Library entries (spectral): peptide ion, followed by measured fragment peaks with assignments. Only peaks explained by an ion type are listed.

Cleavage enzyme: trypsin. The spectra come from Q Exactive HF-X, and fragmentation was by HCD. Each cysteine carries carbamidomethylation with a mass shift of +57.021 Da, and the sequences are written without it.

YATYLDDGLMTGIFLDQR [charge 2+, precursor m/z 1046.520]
136.078 | 0.31 imm Y
175.121 | 0.18 y1
207.116 | 0.13 a2
235.111 | 0.30 b2
237.126 | 0.18 internal TY-CO
249.164 | 0.07 internal YL-CO
265.122 | 0.21 internal TY
277.159 | 0.08 internal YL
303.182 | 1.00 y2
318.149 | 0.44 b3-H2O
336.160 | 0.46 b3
418.211 | 0.21 y3
449.246 | 0.09 internal ATYL
471.230 | 0.11 a4
481.214 | 0.20 b4-H2O
499.224 | 0.07 b4
531.297 | 0.18 y4
594.300 | 0.07 b5-H2O
612.310 | 0.06 b5
678.367 | 0.51 y5
791.459 | 0.09 y6
848.475 | 0.47 y7
881.378 | 0.06 b8-H2O
949.523 | 0.59 y8
1080.564 | 0.71 y9
1193.658 | 0.15 y10
1250.670 | 0.38 y11
1365.703 | 0.32 y12
1480.729 | 0.52 y13
1593.806 | 0.28 y14
Match confidence: 99%

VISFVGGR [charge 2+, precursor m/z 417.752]
120.083 | 0.39 imm F
175.121 | 0.13 y1
185.167 | 0.69 a2
213.163 | 0.18 b2
272.139 | 0.05 y3-NH3
289.165 | 0.09 y3
388.236 | 0.11 y4
535.306 | 0.11 y5
622.339 | 1.00 y6
735.428 | 0.08 y7
Match confidence: 99%